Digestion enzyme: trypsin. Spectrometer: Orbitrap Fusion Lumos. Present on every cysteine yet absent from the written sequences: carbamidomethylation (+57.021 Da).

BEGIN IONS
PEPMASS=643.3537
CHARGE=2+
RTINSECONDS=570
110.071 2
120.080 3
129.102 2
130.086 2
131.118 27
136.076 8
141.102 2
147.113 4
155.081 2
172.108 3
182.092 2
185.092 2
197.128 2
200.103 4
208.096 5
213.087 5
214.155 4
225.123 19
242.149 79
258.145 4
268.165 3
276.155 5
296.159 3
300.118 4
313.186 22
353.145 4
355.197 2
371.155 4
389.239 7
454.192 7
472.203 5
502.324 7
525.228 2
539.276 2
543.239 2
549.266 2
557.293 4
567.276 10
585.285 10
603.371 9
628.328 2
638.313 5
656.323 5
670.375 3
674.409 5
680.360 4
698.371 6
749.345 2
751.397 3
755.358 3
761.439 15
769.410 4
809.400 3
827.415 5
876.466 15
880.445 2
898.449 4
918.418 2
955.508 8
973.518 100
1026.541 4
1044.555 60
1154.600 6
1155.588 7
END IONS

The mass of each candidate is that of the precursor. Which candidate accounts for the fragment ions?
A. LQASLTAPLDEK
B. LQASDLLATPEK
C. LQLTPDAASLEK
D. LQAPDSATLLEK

D; LQAPDSATLLEK. Matching b and y ions: 6 for A, 7 for B, 5 for C and 12 for D.

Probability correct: 99%
Fragment ions: 129.102 is y1-H2O, 130.086 is y1-NH3, 147.113 is y1, 172.108 is int. QA-CO, 185.092 is int. PD-CO, 200.103 is int. QA, 213.087 is int. PD, 214.155 is a2, 225.123 is b2-NH3, 242.149 is b2, 258.145 is y2-H2O, 276.155 is y2, 296.159 is b3-NH3, 300.118 is int. PDS, 313.186 is b3, 371.155 is int. APDS, 389.239 is y3, 472.203 is int. PDSAT, 502.324 is y4, 585.285 is int. PDSATL, 603.371 is y5, 674.409 is y6, 761.439 is y7, 876.466 is y8, 880.445 is b9-NH3, 955.508 is y9-H2O, 973.518 is y9, 1026.541 is y10-H2O, 1044.555 is y10, 1154.600 is y11-H2O, 1155.588 is y11-NH3